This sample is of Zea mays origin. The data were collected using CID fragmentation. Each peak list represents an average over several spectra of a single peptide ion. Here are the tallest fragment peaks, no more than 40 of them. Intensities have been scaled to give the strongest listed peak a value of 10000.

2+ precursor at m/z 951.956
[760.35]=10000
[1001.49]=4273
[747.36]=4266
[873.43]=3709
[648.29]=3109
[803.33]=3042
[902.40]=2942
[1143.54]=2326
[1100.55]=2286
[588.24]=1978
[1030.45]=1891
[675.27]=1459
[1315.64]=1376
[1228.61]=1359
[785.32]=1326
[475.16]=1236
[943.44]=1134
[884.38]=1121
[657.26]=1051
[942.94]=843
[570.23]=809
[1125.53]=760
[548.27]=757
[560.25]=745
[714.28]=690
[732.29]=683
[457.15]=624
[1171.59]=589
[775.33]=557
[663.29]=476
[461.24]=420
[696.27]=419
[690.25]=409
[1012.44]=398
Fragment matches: {"461.24": "y5", "548.27": "y6 +S", "663.29": "y7 +D", "760.35": "y8 +P", "873.43": "y9 +L", "1001.49": "y10 +Q", "1100.55": "y11 +V", "1171.59": "y12 +A", "1228.61": "y13 +G", "1315.64": "y14 +S", "475.16": "b4", "588.24": "b5 +L", "675.27": "b6 +S", "732.29": "b7 +G", "803.33": "b8 +A", "902.40": "b9 +V", "1030.45": "b10 +Q", "1143.54": "b11 +L", "457.15": "b4-H2O", "570.23": "b5-H2O", "657.26": "b6-H2O", "714.28": "b7-H2O", "785.32": "b8-H2O", "884.38": "b9-H2O", "1012.44": "b10-H2O", "1125.53": "b11-H2O", "560.25": "a5", "775.33": "a8", "942.94": "prec-H2O^2+", "943.44": "prec-H2O^2+ isotope"}
Proposed peptide: ETDELSGAVQLPDSSAAGR
Certainty: high
Mods: none
Cleavages seen: 11 of 18
Order not shown by the fragments: E1-E4, S15-R19